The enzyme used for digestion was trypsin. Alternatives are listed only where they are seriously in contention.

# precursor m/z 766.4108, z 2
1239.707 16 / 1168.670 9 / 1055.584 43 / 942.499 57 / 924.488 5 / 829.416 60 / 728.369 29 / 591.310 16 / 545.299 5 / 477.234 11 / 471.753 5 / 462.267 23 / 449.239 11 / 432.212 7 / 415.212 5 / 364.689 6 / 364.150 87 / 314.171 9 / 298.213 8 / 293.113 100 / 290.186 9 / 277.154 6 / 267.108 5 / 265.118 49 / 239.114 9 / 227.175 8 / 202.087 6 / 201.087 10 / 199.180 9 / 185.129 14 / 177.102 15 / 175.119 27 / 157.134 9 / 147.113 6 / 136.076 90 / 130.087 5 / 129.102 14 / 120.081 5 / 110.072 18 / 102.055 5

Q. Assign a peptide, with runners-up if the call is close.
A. YEALLLTHESSIR, probability 99%

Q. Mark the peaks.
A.
  175.119 y1
  462.267 y4
  591.310 y5
  728.369 y6
  364.689 y6(2+)
  829.416 y7
  415.212 y7(2+)
  942.499 y8
  471.753 y8(2+)
  1055.584 y9
  1168.670 y10
  1239.707 y11
  293.113 b2
  364.150 b3
  477.234 b4
  924.488 y8-H2O
  265.118 a2
  449.239 a4
  157.134 internal AL-CO
  185.129 internal AL
  199.180 internal LL-CO
  201.087 internal EA
  227.175 internal LL
  239.114 internal TH
  267.108 internal HE
  298.213 internal ALL
  314.171 internal EAL
  102.055 imm. E
  110.072 imm. H
  136.076 imm. Y